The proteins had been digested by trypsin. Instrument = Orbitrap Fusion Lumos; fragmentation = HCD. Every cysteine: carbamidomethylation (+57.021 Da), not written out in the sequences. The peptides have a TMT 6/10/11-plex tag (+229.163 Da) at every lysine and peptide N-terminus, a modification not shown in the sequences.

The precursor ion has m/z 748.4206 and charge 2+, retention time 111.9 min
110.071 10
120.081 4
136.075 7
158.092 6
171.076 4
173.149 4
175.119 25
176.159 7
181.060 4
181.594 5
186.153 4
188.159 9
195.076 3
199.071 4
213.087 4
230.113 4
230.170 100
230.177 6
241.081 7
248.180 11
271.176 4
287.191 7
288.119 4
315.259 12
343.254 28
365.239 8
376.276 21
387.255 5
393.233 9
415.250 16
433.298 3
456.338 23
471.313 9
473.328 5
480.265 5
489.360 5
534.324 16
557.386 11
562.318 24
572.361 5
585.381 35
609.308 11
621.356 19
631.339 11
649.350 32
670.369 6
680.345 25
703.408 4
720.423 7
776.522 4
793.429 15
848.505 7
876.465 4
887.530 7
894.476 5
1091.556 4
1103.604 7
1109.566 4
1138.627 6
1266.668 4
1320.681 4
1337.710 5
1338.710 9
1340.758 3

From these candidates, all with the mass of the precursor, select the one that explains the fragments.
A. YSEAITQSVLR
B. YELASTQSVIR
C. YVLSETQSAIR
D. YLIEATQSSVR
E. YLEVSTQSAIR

It's A: YSEAITQSVLR.

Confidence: confident, 99%
Peak assignments:
- y1 +R, 175.119
- y6, 703.408
- y8 +AI, 887.530
- y10 +SE, 1103.604
- b1 +Y, 393.233
- b2 +S, 480.265
- b3 +E, 609.308
- b4 +A, 680.345
- b5 +I, 793.429
- b6 +T, 894.476
- b8 +QS, 1109.566
- y1-NH3, 158.092
- y2-NH3, 271.176
- b6-H2O, 876.465
- b8-H2O, 1091.556
- a1, 365.239
- int SEA, 288.119
- imm. Y, 136.075
- cleaved tag, 230.170